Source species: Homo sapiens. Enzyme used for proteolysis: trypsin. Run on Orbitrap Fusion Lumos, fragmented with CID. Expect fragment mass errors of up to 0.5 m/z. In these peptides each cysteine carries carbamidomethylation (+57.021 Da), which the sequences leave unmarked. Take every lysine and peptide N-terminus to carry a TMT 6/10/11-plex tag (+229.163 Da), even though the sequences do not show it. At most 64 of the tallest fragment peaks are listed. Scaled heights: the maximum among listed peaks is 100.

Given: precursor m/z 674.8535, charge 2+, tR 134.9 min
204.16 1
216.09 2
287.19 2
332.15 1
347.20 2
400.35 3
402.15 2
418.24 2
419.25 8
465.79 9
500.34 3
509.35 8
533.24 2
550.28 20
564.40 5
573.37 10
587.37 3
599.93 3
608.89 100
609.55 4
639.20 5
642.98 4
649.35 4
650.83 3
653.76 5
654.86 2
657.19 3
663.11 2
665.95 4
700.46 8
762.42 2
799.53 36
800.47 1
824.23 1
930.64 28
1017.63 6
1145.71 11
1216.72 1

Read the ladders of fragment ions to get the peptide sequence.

With a charge of 2+, the precursor at m/z 674.8535 amounts to 1347.692 Da as a neutral molecule.

y series | from C-terminus | start H2O + H+ (19.018):
y2 204.16: +185.14 = a gap that could be A + N, or G + Q
y3 332.15: +127.99 = Q
y4 419.25: +87.10 = S
y5 550.28: +131.03 = M
y6 649.35: +99.07 = V
y7 762.42: +113.07 = L/I
Remaining mass between the last y ion and MH+: 586.28 = a mass that would fit K(+229.16), after taking off the terminal +229.16

Series: b; read from: N-terminus; start: a proton (1.007):
b? 587.37: +586.36 = a mass that would fit K(+229.16), after taking off the terminal +229.16
b? 700.46: +113.09 = L/I
b? 799.53: +99.07 = V
b? 930.64: +131.11 = M
b? 1017.63: +86.99 = S
b? 1145.71: +128.08 = Q
b? 1216.72: +71.01 = A
Taking water and the last b ion from MH+ leaves 113.97 = N

Combined: [586.36]LVMSQAN. These steps give only the mass of each gap. Leu and Ile weigh the same, so both are written L.

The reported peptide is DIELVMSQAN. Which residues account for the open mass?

586.36 = (tmt)-DIE (calculated 586.317)
Calculated mass 1347.691 Da; observed 1347.692 Da.

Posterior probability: 0.99
Matched peaks: 204.16 = y2, 332.15 = y3, 419.25 = y4, 550.28 = y5, 649.35 = y6, 762.42 = y7, 587.37 = b3, 700.46 = b4, 799.53 = b5, 930.64 = b6, 1017.63 = b7, 1145.71 = b8, 1216.72 = b9, 533.24 = y5-NH3, 665.95 = precursor-H2O 2+, 800.47 = b5 isotope